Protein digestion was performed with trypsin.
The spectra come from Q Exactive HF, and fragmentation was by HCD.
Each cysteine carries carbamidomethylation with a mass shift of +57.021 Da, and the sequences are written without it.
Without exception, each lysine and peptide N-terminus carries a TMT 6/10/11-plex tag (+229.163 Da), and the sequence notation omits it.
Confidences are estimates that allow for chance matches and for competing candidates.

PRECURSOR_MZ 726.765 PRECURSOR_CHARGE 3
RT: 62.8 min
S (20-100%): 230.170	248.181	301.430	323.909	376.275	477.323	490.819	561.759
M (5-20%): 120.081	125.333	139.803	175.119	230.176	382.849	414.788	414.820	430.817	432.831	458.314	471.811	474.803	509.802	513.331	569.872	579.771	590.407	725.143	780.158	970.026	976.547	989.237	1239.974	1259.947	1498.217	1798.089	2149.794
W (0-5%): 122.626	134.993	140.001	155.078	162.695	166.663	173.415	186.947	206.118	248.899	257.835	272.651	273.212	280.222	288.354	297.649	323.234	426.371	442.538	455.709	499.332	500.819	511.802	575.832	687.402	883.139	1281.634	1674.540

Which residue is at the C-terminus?
K = lysine.

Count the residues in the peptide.
It contains 12 residues.

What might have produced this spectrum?
KLQNM(ox)LEEQLTK, probability 0.99

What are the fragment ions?
y1 376.275 | y2 477.323 | y3 590.407 | y6 976.547 | b3++ 414.788 | b4++ 471.811 | tag ion 230.170

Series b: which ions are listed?
b3 and b4.

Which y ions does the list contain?
y1, y2, y3 and y6.

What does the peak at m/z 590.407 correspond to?
The ion at m/z 590.407 is y3, corresponding to the last 3 residues (LTK), charge 1+.